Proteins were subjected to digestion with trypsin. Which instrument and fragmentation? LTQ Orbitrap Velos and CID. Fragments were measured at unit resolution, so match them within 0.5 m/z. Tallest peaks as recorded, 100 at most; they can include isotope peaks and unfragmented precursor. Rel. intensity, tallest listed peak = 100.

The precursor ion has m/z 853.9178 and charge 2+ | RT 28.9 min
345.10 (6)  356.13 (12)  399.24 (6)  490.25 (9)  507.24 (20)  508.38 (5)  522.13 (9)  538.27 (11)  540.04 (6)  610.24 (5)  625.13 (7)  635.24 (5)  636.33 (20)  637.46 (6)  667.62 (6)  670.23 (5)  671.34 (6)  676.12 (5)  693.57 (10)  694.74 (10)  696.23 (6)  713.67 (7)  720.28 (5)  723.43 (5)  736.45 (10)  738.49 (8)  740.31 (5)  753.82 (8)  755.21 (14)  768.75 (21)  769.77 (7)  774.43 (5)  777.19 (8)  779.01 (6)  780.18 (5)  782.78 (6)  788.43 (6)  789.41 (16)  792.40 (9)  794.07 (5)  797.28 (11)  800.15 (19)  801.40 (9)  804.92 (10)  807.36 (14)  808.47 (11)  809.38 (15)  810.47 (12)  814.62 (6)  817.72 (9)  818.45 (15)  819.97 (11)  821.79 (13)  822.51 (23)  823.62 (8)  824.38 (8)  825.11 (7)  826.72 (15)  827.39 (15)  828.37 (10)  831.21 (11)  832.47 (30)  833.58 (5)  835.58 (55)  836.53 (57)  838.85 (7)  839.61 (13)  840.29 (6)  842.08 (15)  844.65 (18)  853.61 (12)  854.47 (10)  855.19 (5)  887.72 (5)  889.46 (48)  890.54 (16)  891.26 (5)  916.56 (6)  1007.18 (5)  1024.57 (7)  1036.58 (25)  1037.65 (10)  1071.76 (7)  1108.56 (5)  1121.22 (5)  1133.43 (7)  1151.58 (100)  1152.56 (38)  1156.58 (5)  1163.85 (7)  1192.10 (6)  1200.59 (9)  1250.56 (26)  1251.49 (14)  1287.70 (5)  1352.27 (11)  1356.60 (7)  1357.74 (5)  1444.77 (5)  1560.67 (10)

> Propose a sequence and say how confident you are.
LGGQTVDM[+15.9949]GPVESSSVK
Match probability: 99%
Could also be: none found

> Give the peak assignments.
[(356.13, "b4"), (490.25, "y5-NH3"), (507.24, "y5"), (508.38, "y5 M+1"), (538.27, "b6-H2O"), (636.33, "y6"), (637.46, "y6 M+1"), (671.34, "b7"), (801.40, "b8-NH3"), (818.45, "b8"), (832.47, "y8"), (833.58, "y8 M+1"), (889.46, "y9"), (890.54, "y9 M+1"), (1036.58, "y10"), (1037.65, "y10 M+1"), (1151.58, "y11"), (1152.56, "y11 M+1"), (1200.59, "b12"), (1250.56, "y12"), (1251.49, "y12 M+1"), (1287.70, "b13"), (1356.60, "b14-H2O"), (1444.77, "b15-NH3"), (1560.67, "b16")]

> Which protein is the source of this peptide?
Aspartate carbamoyltransferase (pyrB, A0A558G866), residues 65 to 81.

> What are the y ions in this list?
y5, y6, y8, y9, y10, y11 and y12.

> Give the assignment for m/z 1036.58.
m/z 1036.58 is due to y10, that is, the last 10 residues (MGPVESSSVK), charge 1+.

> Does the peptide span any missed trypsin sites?
There are none.